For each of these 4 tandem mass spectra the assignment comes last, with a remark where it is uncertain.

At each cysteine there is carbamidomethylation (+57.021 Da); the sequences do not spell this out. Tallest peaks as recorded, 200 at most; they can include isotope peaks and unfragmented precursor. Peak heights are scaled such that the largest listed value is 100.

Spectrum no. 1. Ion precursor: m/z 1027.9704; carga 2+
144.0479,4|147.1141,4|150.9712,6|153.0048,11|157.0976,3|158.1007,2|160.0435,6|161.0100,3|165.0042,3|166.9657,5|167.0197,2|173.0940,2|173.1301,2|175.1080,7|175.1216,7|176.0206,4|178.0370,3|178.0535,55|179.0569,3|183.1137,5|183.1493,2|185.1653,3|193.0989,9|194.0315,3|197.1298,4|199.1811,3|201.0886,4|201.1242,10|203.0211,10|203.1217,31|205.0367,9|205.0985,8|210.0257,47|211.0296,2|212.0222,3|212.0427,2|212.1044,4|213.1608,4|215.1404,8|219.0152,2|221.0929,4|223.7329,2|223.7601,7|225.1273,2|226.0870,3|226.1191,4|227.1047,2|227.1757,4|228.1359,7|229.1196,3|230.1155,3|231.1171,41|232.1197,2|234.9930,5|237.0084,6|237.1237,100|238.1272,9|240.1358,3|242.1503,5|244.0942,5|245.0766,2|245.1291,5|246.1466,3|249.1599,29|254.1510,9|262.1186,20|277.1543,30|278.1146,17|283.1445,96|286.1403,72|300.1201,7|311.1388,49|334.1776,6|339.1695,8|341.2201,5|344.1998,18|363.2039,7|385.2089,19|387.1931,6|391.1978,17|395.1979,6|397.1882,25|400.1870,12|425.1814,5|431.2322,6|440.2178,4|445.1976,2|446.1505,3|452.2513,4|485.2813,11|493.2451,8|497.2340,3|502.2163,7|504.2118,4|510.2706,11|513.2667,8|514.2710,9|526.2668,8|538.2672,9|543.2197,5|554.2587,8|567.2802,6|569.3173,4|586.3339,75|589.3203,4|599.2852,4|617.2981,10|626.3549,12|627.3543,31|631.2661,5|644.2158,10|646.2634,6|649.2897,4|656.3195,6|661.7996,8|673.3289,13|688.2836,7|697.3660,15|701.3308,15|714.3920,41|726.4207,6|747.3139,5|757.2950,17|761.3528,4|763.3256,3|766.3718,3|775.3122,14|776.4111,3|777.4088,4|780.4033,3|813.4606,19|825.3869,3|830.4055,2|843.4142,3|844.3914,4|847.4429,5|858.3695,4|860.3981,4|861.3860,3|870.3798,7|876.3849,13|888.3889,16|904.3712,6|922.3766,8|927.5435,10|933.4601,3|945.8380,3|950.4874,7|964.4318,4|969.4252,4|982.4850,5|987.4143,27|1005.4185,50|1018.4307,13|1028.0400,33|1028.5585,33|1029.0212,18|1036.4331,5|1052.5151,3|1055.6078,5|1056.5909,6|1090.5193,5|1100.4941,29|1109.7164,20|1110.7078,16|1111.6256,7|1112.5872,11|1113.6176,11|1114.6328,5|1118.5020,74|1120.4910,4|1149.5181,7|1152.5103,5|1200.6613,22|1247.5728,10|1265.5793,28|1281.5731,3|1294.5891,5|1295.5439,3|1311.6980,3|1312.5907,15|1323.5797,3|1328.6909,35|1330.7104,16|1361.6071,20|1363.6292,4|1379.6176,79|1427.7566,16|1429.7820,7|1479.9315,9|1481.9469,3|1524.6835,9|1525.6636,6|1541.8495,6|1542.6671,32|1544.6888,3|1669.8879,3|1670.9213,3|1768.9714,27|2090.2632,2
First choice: MVLSGEGSDEIFGGYLYFA (prob. 99%)
Identified fragments: 203.1217 (a2); 231.1171 (b2); 232.1197 (b2 13C); 237.1237 (y2); 238.1272 (y2 13C); 244.0942 (internal GEG); 262.1186 (internal FGG); 278.1146 (internal GGY); 334.1776 (internal GYL); 344.1998 (b3); 391.1978 (internal GGYL); 400.1870 (y3); 425.1814 (internal FGGY); 431.2322 (b4); 440.2178 (internal YLY); 513.2667 (y4); 599.2852 (b6-H2O); 617.2981 (b6); 761.3528 (b8); 858.3695 (b9-H2O); 876.3849 (b9); 987.4143 (b10-H2O); 1005.4185 (b10); 1100.4941 (b11-H2O); 1118.5020 (b11); 1247.5728 (b12-H2O); 1265.5793 (b12); 1294.5891 (y11); 1361.6071 (b14-H2O); 1363.6292 (y12-H2O); 1379.6176 (b14); 1524.6835 (b15-H2O); 1542.6671 (b15)

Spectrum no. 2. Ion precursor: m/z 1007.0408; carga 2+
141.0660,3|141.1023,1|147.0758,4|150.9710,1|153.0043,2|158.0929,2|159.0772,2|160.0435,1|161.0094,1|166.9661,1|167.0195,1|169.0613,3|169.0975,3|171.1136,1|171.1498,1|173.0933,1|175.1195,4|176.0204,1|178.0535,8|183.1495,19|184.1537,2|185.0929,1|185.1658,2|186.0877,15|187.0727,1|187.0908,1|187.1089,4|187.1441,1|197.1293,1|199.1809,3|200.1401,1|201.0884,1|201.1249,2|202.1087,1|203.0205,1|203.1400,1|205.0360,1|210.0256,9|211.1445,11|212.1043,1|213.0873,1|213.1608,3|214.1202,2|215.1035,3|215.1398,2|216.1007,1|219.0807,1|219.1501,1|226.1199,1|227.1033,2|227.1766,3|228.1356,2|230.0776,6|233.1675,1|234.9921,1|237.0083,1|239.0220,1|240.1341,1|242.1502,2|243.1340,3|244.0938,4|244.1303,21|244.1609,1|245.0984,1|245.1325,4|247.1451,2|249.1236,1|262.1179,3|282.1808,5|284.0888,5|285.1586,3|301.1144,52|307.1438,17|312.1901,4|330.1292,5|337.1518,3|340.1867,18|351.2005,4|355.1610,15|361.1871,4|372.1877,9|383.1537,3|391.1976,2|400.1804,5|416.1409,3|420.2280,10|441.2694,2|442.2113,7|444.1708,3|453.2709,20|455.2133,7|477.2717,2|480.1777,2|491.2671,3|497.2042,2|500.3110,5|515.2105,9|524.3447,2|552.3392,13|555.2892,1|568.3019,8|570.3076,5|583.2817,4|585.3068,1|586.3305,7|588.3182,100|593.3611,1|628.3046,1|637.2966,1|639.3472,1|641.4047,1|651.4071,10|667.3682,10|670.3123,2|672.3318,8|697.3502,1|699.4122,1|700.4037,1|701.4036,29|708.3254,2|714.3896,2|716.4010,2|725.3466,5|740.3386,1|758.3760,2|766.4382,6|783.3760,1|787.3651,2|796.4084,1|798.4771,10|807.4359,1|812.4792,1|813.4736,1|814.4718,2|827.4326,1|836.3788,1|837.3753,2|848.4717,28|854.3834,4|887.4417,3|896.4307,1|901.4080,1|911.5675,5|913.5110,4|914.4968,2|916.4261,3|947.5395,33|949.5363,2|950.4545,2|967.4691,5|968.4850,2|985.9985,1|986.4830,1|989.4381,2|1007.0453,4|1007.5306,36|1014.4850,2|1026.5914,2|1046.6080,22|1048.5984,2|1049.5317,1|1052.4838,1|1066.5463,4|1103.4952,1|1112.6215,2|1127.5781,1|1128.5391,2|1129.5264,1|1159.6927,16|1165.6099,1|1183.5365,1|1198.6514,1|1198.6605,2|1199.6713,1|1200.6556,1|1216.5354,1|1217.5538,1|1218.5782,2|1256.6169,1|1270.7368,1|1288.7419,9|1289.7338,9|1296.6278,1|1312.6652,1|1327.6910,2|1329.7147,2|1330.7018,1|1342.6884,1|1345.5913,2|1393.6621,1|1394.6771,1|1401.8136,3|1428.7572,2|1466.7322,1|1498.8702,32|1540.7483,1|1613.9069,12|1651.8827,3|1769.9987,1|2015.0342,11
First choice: ANDVDPIELVVFLPALCK (prob. 99%)
Identified fragments: 141.1023 (internal PA-CO); 158.0929 (a2); 169.0613 (b2-NH3); 169.0975 (internal PA); 183.1495 (internal PI-CO); 184.1537 (internal PI-CO 13C); 185.0929 (internal DP-CO); 185.1658 (internal LV-CO); 186.0877 (b2); 187.0908 (b2 13C); 187.1089 (internal DV-CO); 211.1445 (internal PI); 213.0873 (internal DP); 213.1608 (internal LV); 215.1035 (internal DV); 215.1398 (internal IE-CO); 219.1501 (internal VF-CO); 230.0776 (internal ND); 243.1340 (internal IE); 247.1451 (internal VF); 282.1808 (internal LPA); 284.0888 (b3-NH3); 301.1144 (b3); 307.1438 (y2); 330.1292 (internal DVD); 340.1867 (internal PIE); 372.1877 (a4); 383.1537 (b4-NH3); 400.1804 (b4); 420.2280 (y3); 441.2694 (internal ELVV); 442.2113 (internal PALC); 444.1708 (internal NDVD); 453.2709 (internal PIEL); 455.2133 (internal DPIE); 491.2671 (y4); 497.2042 (b5-H2O); 515.2105 (b5); 552.3392 (internal PIELV); 588.3182 (y5); 651.4071 (internal PIELVV); 697.3502 (a7); 701.4036 (y6); 708.3254 (b7-NH3); 725.3466 (b7); 836.3788 (b8-H2O); 848.4717 (y7); 854.3834 (b8); 914.4968 (y16++); 947.5395 (y8); 950.4545 (b9-NH3); 967.4691 (b9); 1007.0453 (prec++); 1046.6080 (y9); 1066.5463 (b10); 1159.6927 (y10); 1165.6099 (b11); 1288.7419 (y11); 1401.8136 (y12); 1498.8702 (y13); 1613.9069 (y14)

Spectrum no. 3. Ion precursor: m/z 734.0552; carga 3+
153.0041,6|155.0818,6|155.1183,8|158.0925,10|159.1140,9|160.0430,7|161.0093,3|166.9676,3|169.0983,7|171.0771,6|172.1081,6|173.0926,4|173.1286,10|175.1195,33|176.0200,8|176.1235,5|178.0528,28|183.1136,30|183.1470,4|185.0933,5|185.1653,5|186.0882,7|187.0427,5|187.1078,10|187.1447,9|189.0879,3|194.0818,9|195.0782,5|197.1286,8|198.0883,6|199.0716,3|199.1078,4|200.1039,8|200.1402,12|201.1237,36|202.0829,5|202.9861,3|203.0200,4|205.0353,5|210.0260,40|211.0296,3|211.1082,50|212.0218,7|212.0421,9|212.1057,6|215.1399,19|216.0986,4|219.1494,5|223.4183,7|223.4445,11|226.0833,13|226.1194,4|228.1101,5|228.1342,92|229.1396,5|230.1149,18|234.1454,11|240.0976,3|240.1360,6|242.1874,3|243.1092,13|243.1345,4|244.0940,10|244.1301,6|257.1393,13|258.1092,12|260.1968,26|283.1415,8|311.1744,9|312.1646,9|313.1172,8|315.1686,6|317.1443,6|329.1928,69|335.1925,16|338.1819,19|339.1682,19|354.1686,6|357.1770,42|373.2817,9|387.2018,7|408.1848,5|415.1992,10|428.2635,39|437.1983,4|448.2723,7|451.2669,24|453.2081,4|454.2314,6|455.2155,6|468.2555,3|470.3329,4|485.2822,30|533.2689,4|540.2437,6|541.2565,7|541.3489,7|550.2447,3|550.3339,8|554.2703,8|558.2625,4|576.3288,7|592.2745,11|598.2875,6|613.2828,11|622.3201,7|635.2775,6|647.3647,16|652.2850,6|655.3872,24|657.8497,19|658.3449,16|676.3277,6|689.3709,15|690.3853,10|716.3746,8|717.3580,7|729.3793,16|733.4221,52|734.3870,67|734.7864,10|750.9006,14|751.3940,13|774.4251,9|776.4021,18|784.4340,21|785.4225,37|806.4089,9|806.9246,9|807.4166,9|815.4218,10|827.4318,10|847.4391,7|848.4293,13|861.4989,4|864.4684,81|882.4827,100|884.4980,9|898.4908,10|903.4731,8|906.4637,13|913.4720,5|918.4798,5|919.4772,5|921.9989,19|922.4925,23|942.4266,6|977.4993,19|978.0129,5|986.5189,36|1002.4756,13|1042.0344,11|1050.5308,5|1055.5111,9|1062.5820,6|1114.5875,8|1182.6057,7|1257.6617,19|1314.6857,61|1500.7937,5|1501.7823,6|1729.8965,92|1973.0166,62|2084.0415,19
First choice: VQEITQSVGPEKESNEALLK via the M+1 peak (prob. 99%)
Identified fragments: 187.1447 (y3++); 200.1402 (a2); 211.1082 (b2-NH3); 226.1194 (internal SVG-H2O); 228.1342 (b2); 229.1396 (b2 13C); 242.1874 (y2-H2O); 244.1301 (internal SVG); 260.1968 (y2); 315.1686 (internal QSV); 317.1443 (internal TQS); 339.1682 (b3-H2O); 357.1770 (b3); 373.2817 (y3); 657.8497 (y12++); 750.9006 (y14++); 774.4251 (y7); 806.4089 (y15-NH3++); 903.4731 (y8); 913.4720 (y17-NH3++); 921.9989 (y17++); 922.4925 (y17++ 13C); 977.4993 (y18-H2O++); 978.0129 (y18-NH3++); 986.5189 (y18++); 1042.0344 (y19-NH3++); 1050.5308 (y19++); 1257.6617 (y11); 1314.6857 (y12); 1500.7937 (y14); 1729.8965 (y16)

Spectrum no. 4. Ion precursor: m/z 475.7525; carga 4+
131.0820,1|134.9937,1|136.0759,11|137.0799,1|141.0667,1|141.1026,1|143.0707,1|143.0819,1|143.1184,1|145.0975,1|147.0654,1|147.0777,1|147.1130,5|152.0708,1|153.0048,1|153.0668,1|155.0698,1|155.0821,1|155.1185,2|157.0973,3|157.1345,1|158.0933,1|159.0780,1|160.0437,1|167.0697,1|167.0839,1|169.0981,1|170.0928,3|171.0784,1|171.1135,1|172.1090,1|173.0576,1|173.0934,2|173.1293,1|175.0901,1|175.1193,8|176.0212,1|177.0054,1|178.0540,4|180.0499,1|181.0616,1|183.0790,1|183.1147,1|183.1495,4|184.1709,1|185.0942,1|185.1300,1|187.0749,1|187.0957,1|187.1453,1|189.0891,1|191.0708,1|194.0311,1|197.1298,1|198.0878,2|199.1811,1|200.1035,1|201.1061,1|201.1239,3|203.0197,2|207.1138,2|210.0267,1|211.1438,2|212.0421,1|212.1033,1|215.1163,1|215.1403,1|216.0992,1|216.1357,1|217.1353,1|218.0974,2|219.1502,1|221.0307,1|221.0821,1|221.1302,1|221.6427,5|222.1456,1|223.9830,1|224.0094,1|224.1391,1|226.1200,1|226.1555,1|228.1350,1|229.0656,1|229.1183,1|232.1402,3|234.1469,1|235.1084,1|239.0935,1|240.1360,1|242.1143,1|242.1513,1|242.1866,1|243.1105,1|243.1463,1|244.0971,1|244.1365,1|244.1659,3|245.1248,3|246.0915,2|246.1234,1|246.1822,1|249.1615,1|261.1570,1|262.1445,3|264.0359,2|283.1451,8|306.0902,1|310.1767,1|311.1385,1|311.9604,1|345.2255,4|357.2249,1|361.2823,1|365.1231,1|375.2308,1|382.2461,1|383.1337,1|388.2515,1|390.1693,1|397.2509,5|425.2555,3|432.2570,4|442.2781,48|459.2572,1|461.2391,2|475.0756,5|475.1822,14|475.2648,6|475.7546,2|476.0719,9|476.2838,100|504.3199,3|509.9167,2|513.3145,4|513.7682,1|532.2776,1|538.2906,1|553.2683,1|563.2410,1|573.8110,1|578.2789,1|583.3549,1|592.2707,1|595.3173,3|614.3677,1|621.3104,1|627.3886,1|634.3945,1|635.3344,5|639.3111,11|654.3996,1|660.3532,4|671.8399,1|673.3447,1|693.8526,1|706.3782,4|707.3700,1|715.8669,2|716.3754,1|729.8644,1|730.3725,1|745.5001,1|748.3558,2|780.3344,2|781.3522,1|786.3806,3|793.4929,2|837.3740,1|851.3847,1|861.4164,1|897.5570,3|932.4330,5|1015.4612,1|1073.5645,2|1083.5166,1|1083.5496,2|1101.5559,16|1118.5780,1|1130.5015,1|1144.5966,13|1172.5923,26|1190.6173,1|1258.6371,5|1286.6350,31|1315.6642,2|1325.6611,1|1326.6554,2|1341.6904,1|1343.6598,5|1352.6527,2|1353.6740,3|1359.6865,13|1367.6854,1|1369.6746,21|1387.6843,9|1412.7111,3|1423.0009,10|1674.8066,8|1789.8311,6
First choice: GGR[Dimethyl]GGFRPSGSGANTAPLGR (prob. 20%) or GGRGGFR[Dimethyl]PSGSGANTAPLGR (prob. 15%)
Identified fragments (first sequence): 141.1026 (internal AP-CO); 143.1184 (internal LG-CO); 145.0975 (internal TA-CO); 155.0821 (internal TA-H2O); 157.0973 (internal PS-CO); 158.0933 (y1-NH3); 169.0981 (internal AP); 170.0928 (b4-NH3++); 171.1135 (internal LG); 173.0934 (internal TA); 175.1193 (y1); 183.1495 (internal PL-CO); 185.0942 (internal PS); 198.0878 (internal NT-H2O); 207.1138 (b5++); 211.1438 (internal PL); 215.1163 (y2-NH3); 216.0992 (internal NT); 221.6427 (y4++); 222.1456 (y4++ 13C); 232.1402 (y2); 242.1143 (internal PSG); 243.1105 (internal GAN); 345.2255 (y3); 425.2555 (y4-NH3); 442.2781 (y4); 475.7546 (prec++++); 513.3145 (y5); 513.7682 (b11-H2O++); 614.3677 (y6); 729.8644 (b16++); 730.3725 (b16++ 13C); 1073.5645 (a12); 1083.5496 (b12-H2O); 1101.5559 (b12); 1144.5966 (a13); 1172.5923 (b13); 1258.6371 (a14); 1286.6350 (b14); 1359.6865 (a15); 1369.6746 (b15-H2O); 1387.6843 (b15)

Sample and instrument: The study covers Chlamydomonas reinhardtii and Saccharomyces cerevisiae. Proteolysis was carried out with trypsin. These spectra were measured on Q Exactive HF. The software merged each recognised isotope cluster into one peak at charge 1.